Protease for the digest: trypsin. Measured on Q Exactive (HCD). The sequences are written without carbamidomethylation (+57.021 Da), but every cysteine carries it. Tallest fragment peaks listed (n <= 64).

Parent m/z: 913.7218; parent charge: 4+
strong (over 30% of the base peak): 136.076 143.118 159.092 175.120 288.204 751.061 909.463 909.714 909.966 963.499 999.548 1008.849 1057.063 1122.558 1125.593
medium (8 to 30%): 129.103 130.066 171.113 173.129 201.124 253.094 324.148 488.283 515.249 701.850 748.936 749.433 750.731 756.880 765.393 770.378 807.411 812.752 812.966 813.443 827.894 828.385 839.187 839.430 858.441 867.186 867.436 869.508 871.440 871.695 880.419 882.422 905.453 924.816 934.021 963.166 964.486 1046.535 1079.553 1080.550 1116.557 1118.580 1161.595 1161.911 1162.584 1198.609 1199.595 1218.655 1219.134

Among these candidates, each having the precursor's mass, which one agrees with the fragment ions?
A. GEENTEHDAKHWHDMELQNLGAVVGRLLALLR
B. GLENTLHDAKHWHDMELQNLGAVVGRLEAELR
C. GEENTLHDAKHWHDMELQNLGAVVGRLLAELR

Candidate B. Matched b and y ions stand at 2 for A, 25 for B and 3 for C.

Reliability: 99%
Peaks accounted for:
- y1, 175.120
- y2, 288.204
- y4, 488.283
- y14++, 748.936
- y15++, 812.966
- y16++, 869.508
- y17++, 934.021
- y18++, 999.548
- y19++, 1057.063
- y20++, 1125.593
- y20+++, 750.731
- y21+++, 812.752
- y22+++, 858.441
- y24+++, 924.816
- y25+++, 963.166
- y26+++, 1008.849
- y27+++, 1046.535
- b2, 171.113
- b5, 515.249
- b7, 765.393
- b8, 880.419
- b10, 1079.553
- b12++, 701.850
- b13++, 770.378
- b14++, 827.894
- b11-H2O, 1198.609
- b11-NH3, 1199.595
- a2, 143.118
- precursor-NH3++++, 909.463
- HD internal, 253.094
- HW internal, 324.148
- immonium W, 159.092
- y14++ isotope, 749.433
- y20+++ isotope, 751.061
- precursor-NH3++++ isotope, 909.714
- precursor-NH3++++ 2nd isotope, 909.966
- y25+++ isotope, 963.499